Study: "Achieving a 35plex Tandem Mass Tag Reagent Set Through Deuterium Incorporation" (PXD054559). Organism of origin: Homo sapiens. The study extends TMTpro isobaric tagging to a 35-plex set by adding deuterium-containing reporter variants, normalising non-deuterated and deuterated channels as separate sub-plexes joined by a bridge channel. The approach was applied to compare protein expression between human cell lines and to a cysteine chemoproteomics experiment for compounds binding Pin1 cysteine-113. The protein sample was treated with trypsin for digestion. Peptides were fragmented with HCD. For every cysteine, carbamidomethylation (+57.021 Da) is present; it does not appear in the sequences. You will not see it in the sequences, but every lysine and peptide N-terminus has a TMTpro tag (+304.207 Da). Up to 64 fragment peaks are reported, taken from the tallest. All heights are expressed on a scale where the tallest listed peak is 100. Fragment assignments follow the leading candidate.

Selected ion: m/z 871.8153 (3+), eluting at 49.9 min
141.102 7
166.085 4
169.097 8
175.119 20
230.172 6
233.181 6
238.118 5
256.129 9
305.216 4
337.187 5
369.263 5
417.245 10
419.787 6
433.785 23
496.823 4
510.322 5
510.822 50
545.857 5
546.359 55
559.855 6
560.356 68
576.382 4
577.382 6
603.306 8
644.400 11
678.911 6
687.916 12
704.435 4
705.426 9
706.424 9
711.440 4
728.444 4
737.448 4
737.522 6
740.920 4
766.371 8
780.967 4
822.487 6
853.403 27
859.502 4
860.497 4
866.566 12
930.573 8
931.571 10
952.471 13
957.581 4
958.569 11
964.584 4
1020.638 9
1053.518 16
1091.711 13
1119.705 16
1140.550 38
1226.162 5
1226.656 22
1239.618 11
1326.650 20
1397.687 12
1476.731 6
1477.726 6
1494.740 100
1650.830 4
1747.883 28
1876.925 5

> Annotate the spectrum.
* 175.119 = y1+ +R
* 417.245 = y3+ +LE
* 603.306 = y5+ +GE
* 766.371 = y6+ +Y
* 853.403 = y7+ +S
* 952.471 = y8+ +V
* 1053.518 = y9+ +T
* 1140.550 = y10+ +S
* 1239.618 = y11+ +V
* 1326.650 = y12+ +S
* 1397.687 = y13+ +A
* 1494.740 = y14+ +P
* 1650.830 = y16+ +GV
* 1747.883 = y17+ +P
* 1876.925 = y18+ +E
* 737.522 = b1+ +K
* 369.263 = b1++
* 433.785 = b2++ +E
* 1020.638 = b4+ +PG
* 510.822 = b4++
* 1119.705 = b5+ +V
* 560.356 = b5++
* 644.400 = b7++ +PA
* 687.916 = b8++ +S
* 737.448 = b9++ +V
* 780.967 = b10++ +S
* 1476.731 = y14-H2O+
* 1477.726 = y14-NH3+
* 678.911 = b8-H2O++
* 728.444 = b9-H2O++
* 822.487 = b11-H2O++
* 1091.711 = a5+
* 141.102 = int. PA-CO
* 169.097 = int. PA
* 238.118 = int. PAS-H2O
* 256.129 = int. PAS
* 305.216 = whole tag

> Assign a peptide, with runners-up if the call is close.
KEPGVPASVSTVSYGELER (99%)

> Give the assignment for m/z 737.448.
m/z 737.448 is b9++: the first 9 residues (KEPGVPASV), charge 2+.

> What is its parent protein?
Isoform 2 of Myosin-14 (MYH14, Q7Z406-2), residues 226 to 244.